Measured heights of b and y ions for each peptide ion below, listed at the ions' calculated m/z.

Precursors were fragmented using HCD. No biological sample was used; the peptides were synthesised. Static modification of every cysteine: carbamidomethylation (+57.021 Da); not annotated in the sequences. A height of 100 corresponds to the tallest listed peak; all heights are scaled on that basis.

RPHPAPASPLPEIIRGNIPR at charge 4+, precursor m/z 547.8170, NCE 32
175.119 4 y1
187.108 2 b5^3
244.640 12 b4^2
254.161 21 b2
272.172 6 y2
280.159 28 b5^2
328.685 6 b6^2
364.204 4 b7^2
388.900 9 y10^3
391.220 32 b3
407.720 4 b8^2
456.246 4 b9^2
469.798 9 y8^2
487.956 2 y13^3
488.273 4 b4
534.320 4 y9^2
543.986 22 y15^3
559.310 71 b5
561.314 3 b11^2
582.846 100 y10^2
639.388 13 y11^2
639.699 2 b18^3
682.378 3 b13^2
687.914 93 y12^2
727.400 7 b7
731.430 58 y13^2
766.949 36 y14^2
814.432 12 b8
815.475 83 y15^2
816.970 4 b15^2
850.994 2 y16^2
1024.569 2 b10

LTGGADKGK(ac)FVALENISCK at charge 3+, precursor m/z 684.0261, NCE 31
147.113 35 y1
215.139 45 b2
272.160 5 b3
307.143 23 y2
394.175 55 y3
507.260 16 y4
509.272 6 b10^2
558.806 5 b11^2
621.302 36 y5
750.345 44 y6
768.416 6 y13^2
772.409 5 b15^2
825.930 6 y14^2
863.429 48 y7
870.468 20 b9
918.470 100 y17^2
934.466 80 y8
968.993 51 y18^2
1017.536 15 b10
1033.535 22 y9
1116.605 6 b11
1180.603 19 y10
1407.730 8 y12

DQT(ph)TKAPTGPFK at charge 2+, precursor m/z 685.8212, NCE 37
147.113 21 y1
244.093 21 b2
294.181 10 y2
391.234 19 y3
423.248 4 y8^2
425.107 5 b3
448.255 29 y4
473.771 1 y9^2
539.234 2 b10^2
549.303 9 y5
646.356 100 y6
717.393 71 y7
725.287 4 b6
845.488 29 y8
946.536 33 y9
980.408 2 b9

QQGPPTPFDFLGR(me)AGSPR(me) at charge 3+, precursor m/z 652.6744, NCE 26
257.124 12 b2
314.146 3 b3
364.712 2 y7^2
421.254 1 y8^2
494.788 7 y9^2
552.301 3 y10^2
625.836 2 y11^2
674.362 100 y12^2
724.886 12 y13^2
773.412 49 y14^2
792.402 1 b15^2
821.939 28 y15^2
850.449 67 y16^2
914.479 1 y17^2

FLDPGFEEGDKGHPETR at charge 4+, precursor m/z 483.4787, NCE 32
175.119 16 y1
251.635 15 y4^2
261.160 21 b2
276.167 22 y2
376.187 12 b3
405.209 2 y3
412.722 19 y7^2
486.892 4 y13^3
498.746 22 y9^2
502.262 70 y4
519.243 100 y14^3
557.585 15 y15^3
627.789 33 y11^2
639.321 10 y5
696.342 15 y6
701.323 23 y12^2
729.834 57 y13^2
778.360 14 y14^2
824.437 9 y7
996.486 3 y9